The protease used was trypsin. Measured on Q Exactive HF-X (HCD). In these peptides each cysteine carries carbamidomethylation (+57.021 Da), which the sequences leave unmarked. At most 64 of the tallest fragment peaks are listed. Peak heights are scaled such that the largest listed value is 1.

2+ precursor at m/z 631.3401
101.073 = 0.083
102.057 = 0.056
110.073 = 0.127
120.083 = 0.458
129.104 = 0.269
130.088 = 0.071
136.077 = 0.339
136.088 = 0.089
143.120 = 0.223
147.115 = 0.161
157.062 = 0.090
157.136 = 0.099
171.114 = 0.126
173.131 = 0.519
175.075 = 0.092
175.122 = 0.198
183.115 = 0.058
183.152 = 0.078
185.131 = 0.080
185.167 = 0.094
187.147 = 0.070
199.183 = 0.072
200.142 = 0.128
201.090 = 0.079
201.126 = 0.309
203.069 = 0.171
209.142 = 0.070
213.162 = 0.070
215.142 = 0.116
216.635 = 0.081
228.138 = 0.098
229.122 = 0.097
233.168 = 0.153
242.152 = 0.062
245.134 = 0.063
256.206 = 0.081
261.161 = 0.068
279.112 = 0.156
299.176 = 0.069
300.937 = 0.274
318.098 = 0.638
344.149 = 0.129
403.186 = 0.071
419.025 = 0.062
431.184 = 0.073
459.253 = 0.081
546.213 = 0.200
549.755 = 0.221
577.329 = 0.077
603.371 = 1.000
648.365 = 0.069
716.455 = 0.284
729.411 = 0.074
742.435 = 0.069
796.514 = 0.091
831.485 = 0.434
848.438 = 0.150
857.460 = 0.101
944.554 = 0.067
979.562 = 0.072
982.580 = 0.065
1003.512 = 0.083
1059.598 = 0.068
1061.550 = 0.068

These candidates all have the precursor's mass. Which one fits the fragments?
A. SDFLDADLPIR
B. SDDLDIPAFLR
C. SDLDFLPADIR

Answer: B
Counting the matched b and y ions gives 3 for A, 9 for B and 5 for C.

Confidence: 0.90
Assignments:
- 175.12: y1
- 603.37: y5
- 716.46: y6
- 831.49: y7
- 1059.60: y9
- 203.07: b2
- 318.10: b3
- 431.18: b4
- 546.21: b5
- 175.08: a2
- 403.19: a4
- 344.15: internal DDL
- 120.08: F immonium